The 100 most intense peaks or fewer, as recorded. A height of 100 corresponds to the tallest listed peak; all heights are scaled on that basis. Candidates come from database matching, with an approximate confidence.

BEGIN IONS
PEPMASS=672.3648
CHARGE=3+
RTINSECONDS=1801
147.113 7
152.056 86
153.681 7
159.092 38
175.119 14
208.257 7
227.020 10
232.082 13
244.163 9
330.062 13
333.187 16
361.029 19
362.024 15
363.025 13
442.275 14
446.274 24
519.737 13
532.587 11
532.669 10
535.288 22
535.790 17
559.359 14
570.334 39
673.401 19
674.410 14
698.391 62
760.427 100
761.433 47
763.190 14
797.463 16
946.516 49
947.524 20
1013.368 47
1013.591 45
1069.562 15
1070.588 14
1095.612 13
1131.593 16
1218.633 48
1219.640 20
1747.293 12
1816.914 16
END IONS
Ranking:
* RTAIQQVSNAWSNLLASR (confident)
Modifications: none
Precursor error: +0.9 ppm
Share of listed intensity explained: 58%
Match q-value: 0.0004
Organism: Caulobacter vibrioides
Precursor neutral mass: 2014.073 Da
Order not fixed by the main ion series: R1-I4, N9-A10, S12-N13, A16-S17
Matched peaks:
m/z 760.427: y7
m/z 698.391: b6
m/z 946.516: y8
m/z 1218.633: y11
m/z 761.433: y7 isotope
m/z 570.334: b5
m/z 159.092: imm W
m/z 446.274: y4
m/z 535.288: b10 2+
m/z 1219.640: y11 isotope
m/z 947.524: y8 isotope
m/z 535.790: b10 2+ isotope
m/z 333.187: y3
m/z 797.463: b7
m/z 1131.593: y10
m/z 1069.562: b10
m/z 442.275: b4
m/z 559.359: y5
m/z 175.119: y1

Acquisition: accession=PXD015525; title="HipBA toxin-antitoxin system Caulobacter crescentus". Sample species: Caulobacter vibrioides NA1000. The sample: strain: NA1000; material: cells; genotype: wild type; time: exponential phase; medium: PYE; extract: SCX fraction, IMAC phosphopeptide enrichment. Digestion protease: trypsin. Spectra were acquired by HCD fragmentation; the instrument was Q Exactive.